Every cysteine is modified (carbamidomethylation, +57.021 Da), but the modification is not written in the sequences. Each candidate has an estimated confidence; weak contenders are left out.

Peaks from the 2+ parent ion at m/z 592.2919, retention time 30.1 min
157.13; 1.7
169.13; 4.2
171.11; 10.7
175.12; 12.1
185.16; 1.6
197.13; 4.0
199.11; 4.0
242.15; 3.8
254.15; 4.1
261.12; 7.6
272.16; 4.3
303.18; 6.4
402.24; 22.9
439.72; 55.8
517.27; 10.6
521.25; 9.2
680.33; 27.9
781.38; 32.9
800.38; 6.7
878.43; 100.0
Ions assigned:
  175.12 y1
  303.18 y3
  402.24 y4
  517.27 y5
  680.33 y6
  781.38 y7
  878.43 y8
  439.72 y8²⁺
  521.25 y9²⁺
  171.11 int PT-CO
  199.11 int PT
  261.12 int YP
Interpretation: AAYPTYDVGAR, probability 99%
Modifications: none; Theoretical neutral mass: 1182.5669 Da; Bond coverage: 8 of 10; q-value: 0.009; Observed mass: 1182.569 Da

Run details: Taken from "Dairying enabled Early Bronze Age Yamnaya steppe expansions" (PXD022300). Experimental condition: organism: Homo sapiens; material: dental calculus (ancient). Digested with trypsin. The spectra were recorded on Q Exactive HF.